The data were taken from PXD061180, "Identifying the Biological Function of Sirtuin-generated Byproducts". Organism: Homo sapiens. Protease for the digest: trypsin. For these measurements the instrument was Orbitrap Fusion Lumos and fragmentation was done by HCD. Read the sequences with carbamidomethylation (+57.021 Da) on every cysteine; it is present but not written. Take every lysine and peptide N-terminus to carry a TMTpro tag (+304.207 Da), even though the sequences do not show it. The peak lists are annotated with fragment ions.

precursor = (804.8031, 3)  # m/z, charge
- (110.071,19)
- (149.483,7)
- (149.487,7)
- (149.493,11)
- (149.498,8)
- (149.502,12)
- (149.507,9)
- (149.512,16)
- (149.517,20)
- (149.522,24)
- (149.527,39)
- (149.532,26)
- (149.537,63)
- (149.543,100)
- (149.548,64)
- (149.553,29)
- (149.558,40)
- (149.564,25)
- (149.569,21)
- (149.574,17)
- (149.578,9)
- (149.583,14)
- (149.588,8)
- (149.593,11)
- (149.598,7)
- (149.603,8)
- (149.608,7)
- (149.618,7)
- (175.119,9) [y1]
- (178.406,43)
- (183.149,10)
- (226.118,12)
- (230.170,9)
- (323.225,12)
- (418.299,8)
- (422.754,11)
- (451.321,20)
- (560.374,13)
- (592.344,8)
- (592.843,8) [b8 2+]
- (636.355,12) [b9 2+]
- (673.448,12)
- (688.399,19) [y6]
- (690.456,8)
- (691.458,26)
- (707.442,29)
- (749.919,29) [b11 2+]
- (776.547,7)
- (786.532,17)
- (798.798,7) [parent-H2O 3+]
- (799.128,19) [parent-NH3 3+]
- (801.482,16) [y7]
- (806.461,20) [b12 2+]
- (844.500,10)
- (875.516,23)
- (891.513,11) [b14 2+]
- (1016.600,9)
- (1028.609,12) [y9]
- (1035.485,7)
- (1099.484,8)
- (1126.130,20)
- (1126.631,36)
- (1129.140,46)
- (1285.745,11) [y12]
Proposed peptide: VRPLNNEGSLNLLGLETIR (99%)
PTMs: only the fixed ones; Error: +2.2 ppm; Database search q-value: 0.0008; Protein match: Serine/threonine-protein kinase MRCK alpha (CDC42BPA, Q5VT25); Location: 1489-1507; Organism: Homo sapiens; Neutral mass: 2411.387 Da; Order not fixed by the main ion series: V1-E7, L15-I18